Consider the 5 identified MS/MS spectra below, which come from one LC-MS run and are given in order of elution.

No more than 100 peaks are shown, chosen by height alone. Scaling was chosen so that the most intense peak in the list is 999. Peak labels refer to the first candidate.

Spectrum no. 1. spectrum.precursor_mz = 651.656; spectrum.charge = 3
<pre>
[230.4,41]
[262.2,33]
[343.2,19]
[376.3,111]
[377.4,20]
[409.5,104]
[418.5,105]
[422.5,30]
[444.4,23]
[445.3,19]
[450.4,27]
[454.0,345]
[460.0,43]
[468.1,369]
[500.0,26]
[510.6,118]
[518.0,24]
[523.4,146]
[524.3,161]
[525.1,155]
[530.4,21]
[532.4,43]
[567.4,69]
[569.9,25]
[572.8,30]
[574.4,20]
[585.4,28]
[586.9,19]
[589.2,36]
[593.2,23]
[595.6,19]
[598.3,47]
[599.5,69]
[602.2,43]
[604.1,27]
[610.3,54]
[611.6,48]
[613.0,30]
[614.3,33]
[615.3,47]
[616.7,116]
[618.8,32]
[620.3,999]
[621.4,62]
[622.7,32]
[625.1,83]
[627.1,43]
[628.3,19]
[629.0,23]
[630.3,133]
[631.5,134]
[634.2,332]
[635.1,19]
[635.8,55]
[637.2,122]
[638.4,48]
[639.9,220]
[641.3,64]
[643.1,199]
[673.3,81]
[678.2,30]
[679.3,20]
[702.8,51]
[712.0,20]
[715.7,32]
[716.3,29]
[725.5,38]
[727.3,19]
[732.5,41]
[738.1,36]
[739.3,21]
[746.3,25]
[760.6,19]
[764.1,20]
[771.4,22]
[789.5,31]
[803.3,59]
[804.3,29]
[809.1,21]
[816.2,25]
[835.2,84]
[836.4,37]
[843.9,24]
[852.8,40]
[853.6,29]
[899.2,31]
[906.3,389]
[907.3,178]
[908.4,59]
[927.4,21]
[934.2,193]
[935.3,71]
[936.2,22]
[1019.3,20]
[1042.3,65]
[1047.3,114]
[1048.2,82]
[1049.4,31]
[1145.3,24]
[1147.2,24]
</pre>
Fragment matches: 738.1 (y6); 809.1 (y7); 906.3 (y8); 454.0 (y8²⁺); 1019.3 (y9); 510.6 (y9²⁺); 835.2 (b5); 934.2 (b6); 468.1 (b6²⁺); 1047.3 (b7); 524.3 (b7²⁺); 637.2 (y12-NH3²⁺ or y12-H2O²⁺); 739.3 (y6 13C); 836.4 (b5 13C); 907.3 (y8 13C); 935.3 (b6 13C); 1048.2 (b7 13C)
Rank 1: [TMT6plex]-C[Carbamidomethyl]IC[Carbamidomethyl]TAVIPAQSTC[Carbamidomethyl]SR [0.99]
Modifications: a TMT 6/10/11-plex tag on the N-terminus, carbamidomethylation on C1, carbamidomethylation on C3 and carbamidomethylation on C13; Theoretical neutral mass: 1951.9481 Da; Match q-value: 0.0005

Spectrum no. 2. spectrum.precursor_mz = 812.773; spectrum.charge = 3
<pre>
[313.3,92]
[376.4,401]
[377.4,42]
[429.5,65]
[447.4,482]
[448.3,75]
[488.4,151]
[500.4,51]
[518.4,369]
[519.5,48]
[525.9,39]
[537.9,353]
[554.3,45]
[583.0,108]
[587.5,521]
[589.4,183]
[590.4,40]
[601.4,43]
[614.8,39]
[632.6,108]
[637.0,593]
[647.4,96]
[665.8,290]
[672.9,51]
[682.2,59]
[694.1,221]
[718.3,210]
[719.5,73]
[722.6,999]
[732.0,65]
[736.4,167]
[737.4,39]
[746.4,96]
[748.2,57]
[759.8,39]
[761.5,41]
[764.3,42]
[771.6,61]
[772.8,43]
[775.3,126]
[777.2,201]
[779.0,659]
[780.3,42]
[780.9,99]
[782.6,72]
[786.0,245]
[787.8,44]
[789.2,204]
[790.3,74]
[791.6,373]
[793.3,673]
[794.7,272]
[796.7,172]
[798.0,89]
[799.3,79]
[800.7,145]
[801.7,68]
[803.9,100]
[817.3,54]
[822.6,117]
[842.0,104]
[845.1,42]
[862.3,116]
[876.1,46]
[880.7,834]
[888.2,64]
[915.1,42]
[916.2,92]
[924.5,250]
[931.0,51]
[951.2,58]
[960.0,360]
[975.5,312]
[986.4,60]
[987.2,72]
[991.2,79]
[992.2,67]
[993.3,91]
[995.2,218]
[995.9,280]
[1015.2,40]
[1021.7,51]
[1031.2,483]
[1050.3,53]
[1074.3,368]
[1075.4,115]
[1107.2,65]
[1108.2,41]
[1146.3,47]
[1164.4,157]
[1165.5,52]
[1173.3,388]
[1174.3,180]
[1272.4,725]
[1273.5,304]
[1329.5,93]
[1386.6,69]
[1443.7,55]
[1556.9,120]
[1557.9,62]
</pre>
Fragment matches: 376.4 (y1); 447.4 (y2); 518.4 (y3); 589.4 (y4); 736.4 (y5); 793.3 (y6); 880.7 (y7); 525.9 (y9²⁺); 554.3 (y10²⁺); 583.0 (y11²⁺); 632.6 (y12²⁺); 780.9 (y15²⁺); 601.4 (b3); 761.5 (b4); 975.5 (b6); 488.4 (b6²⁺); 537.9 (b7²⁺); 587.5 (b8²⁺); 637.0 (b9²⁺); 665.8 (b10²⁺); 694.1 (b11²⁺); 1443.7 (b12); 722.6 (b12²⁺); 1556.9 (b13); 779.0 (b13²⁺); 822.6 (b14²⁺); 924.5 (b16²⁺); 960.0 (b17²⁺); 995.9 (b18²⁺); 1031.2 (b19²⁺); 500.4 (y3-H2O); 775.3 (y6-H2O); 842.0 (b15-H2O²⁺); 377.4 (y1 13C); 448.3 (y2 13C); 519.5 (y3 13C); 590.4 (y4 13C); 737.4 (y5 13C); 1557.9 (b13 13C)
Rank 1: [Acetyl]-SNK[TMT6plex]C[Carbamidomethyl]DVVVVGGGISGM[Oxidation]AAAK[TMT6plex] [0.99]
Modifications: acetylation on the N-terminus, a TMT 6/10/11-plex tag on K3, carbamidomethylation on C4, oxidation on M16 and a TMT 6/10/11-plex tag on K20; Theoretical neutral mass: 2435.2918 Da; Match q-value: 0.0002

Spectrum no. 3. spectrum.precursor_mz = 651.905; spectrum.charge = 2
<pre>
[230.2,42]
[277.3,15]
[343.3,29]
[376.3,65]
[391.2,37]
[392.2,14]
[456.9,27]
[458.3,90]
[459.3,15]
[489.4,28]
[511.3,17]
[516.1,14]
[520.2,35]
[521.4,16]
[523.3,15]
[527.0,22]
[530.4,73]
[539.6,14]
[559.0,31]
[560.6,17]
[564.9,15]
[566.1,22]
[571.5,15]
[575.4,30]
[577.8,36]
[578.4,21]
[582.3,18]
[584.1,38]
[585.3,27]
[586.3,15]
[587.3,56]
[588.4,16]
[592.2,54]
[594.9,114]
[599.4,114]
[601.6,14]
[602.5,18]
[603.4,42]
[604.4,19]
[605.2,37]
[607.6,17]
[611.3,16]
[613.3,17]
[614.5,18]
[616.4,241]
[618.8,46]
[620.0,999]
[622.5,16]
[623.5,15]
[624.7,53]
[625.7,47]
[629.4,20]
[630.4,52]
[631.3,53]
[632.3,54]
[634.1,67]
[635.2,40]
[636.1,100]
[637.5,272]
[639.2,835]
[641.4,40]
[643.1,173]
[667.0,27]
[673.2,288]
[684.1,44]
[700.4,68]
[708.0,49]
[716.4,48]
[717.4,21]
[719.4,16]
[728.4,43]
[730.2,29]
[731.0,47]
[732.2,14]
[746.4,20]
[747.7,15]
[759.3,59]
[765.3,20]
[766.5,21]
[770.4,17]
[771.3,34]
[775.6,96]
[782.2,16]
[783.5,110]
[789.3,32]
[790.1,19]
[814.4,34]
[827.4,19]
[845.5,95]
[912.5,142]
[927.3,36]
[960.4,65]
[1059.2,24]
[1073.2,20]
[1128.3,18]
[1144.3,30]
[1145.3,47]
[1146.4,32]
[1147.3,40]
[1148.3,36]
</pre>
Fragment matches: 376.3 (y1); 489.4 (y2); 603.4 (y3); 845.5 (y5); 343.3 (b1); 458.3 (b2); 587.3 (b3); 700.4 (b4); 814.4 (b5); 643.1 (parent-H2O²⁺); 459.3 (b2 13C); 588.4 (b3 13C); 604.4 (y3 13C)
Rank 1: [TMT6plex]-IDELNLK[TMT6plex] [0.90]
Modifications: a TMT 6/10/11-plex tag on the N-terminus and a TMT 6/10/11-plex tag on K7; Theoretical neutral mass: 1301.7960 Da; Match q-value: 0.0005

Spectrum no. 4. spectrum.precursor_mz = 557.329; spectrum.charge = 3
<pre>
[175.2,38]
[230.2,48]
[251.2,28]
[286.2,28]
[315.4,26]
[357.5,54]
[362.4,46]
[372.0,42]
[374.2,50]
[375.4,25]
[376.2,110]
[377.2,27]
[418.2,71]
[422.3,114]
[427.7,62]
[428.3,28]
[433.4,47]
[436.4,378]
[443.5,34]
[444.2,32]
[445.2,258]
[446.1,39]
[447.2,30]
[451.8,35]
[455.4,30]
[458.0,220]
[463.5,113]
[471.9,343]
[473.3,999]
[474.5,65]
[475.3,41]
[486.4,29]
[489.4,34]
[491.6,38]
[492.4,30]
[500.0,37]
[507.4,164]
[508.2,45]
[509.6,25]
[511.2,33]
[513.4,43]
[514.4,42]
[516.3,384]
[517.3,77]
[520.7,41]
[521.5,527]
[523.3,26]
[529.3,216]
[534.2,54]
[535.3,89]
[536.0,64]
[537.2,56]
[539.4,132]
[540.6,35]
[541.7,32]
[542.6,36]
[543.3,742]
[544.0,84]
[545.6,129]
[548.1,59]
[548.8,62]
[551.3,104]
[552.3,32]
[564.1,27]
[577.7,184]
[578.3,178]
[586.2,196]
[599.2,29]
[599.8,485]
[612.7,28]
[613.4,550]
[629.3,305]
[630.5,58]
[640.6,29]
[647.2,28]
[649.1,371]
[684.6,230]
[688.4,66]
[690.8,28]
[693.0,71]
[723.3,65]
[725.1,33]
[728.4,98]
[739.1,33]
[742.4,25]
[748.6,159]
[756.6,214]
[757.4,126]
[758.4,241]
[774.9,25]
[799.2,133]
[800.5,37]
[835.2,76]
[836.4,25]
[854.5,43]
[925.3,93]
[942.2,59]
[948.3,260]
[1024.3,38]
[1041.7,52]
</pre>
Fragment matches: 175.2 (y1); 374.2 (y3); 445.2 (y4); 516.3 (y5); 629.3 (y6); 728.4 (y7); 799.2 (y8); 586.2 (y11²⁺); 742.4 (b4); 436.4 (b5²⁺); 471.9 (b6²⁺); 1041.7 (b7); 521.5 (b7²⁺); 578.3 (b8²⁺); 613.4 (b9²⁺); 649.1 (b10²⁺); 684.6 (b11²⁺); 748.6 (b12²⁺); 539.4 (b3-NH3); 551.3 (parent-H2O³⁺); 446.1 (y4 13C); 517.3 (y5 13C); 630.5 (y6 13C)
Rank 1: [TMT6plex]-LRGWEAVLAAAQR [0.99]
Modifications: a TMT 6/10/11-plex tag on the N-terminus; Theoretical neutral mass: 1668.9627 Da; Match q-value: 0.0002

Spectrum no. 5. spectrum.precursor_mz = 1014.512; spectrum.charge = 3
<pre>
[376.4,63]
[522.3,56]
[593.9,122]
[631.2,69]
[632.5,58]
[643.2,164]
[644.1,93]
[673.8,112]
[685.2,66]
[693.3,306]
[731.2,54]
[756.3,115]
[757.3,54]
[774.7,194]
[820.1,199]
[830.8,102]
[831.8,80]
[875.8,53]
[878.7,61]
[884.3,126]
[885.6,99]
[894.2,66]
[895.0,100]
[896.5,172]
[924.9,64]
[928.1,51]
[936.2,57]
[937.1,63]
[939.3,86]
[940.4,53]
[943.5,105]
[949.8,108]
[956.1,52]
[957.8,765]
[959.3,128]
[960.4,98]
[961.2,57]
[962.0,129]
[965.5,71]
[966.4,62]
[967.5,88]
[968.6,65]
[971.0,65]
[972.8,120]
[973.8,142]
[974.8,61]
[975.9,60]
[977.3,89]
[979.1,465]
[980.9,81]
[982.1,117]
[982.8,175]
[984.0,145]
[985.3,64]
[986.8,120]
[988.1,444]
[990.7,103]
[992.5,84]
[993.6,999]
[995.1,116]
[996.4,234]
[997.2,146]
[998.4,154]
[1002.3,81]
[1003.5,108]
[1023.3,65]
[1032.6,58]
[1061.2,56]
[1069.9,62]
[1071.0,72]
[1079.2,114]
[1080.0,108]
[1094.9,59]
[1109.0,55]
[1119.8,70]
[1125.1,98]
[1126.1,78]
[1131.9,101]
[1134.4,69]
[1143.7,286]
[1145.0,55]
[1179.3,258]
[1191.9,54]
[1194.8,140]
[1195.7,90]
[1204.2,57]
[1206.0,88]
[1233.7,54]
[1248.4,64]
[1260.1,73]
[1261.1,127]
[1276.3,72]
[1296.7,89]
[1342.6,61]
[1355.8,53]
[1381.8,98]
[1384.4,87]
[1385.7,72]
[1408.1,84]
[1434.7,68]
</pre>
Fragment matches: 522.3 (y4); 685.2 (y5); 756.3 (y6); 884.3 (y7); 1381.8 (y11); 943.5 (b7); 593.9 (b9²⁺); 693.3 (b11²⁺); 774.7 (b12²⁺); 895.0 (b14²⁺); 959.3 (b15²⁺); 1143.7 (b18²⁺); 1179.3 (b19²⁺); 1261.1 (b20²⁺); 757.3 (y6 13C)
Rank 1: [TMT6plex]-ISSTSHTQDVVYLQQQLQAYAM[Oxidation]ER [0.99]
Modifications: a TMT 6/10/11-plex tag on the N-terminus and oxidation on M22; Theoretical neutral mass: 3040.5127 Da; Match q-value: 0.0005

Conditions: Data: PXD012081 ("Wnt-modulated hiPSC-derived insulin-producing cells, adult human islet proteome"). Sample origin: Homo sapiens. Experimental condition: run type: fraction series; material: hiPSC-derived pancreatic endocrine cells and adult pancreatic islets (mixed in TMT pool); extract: basic pH reversed-phase peptide fraction. Peptides were produced with trypsin as the protease. Precursors were fragmented using CID; instrument: Orbitrap Fusion. Expect fragment mass errors of up to 0.5 m/z.